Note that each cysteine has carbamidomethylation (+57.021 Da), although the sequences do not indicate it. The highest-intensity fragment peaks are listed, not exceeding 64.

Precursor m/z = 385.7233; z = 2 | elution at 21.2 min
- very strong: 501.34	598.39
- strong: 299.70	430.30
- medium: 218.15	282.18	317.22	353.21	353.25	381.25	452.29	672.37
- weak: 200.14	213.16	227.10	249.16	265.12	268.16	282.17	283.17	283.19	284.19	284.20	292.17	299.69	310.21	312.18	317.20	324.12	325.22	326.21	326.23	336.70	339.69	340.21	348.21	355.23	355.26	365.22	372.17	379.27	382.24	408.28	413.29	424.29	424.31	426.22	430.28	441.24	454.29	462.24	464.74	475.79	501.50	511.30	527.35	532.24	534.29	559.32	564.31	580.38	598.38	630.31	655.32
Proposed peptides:
1) GDPALVAK | 0.99
PTMs: none
Chemical formula: C34H59N9O11
Theoretical neutral mass: 769.4334 Da
Bond coverage: 5 of 7
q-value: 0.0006
Protein: 2-aminoethylphosphonate--pyruvate transaminase (NEF87_002045, A0ABY6HQH5)
Residues: 318-325
Observed mass: 769.432 Da
Order taken from the database: G1-D2, A7-K8
Assigned peaks: internal-LV (213.16), y2 (218.15), internal-PAL (282.18), y6(2+) (299.70), y3 (317.22), y7-18(2+) (348.21), internal-PALV (381.25), y4 (430.30), y5 (501.34), y6 (598.39)

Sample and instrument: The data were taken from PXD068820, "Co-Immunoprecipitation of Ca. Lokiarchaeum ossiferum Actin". The sample material stems from Candidatus Lokiarchaeum ossiferum. Sample details: material: formaldehyde-crosslinked cell lysate; treatment: anti-Lokiactin antibody pull-down; extract: immunoprecipitation, on-bead digest. Protein digestion was performed with trypsin. The mass spectrometer used for acquisition was timsTOF HT.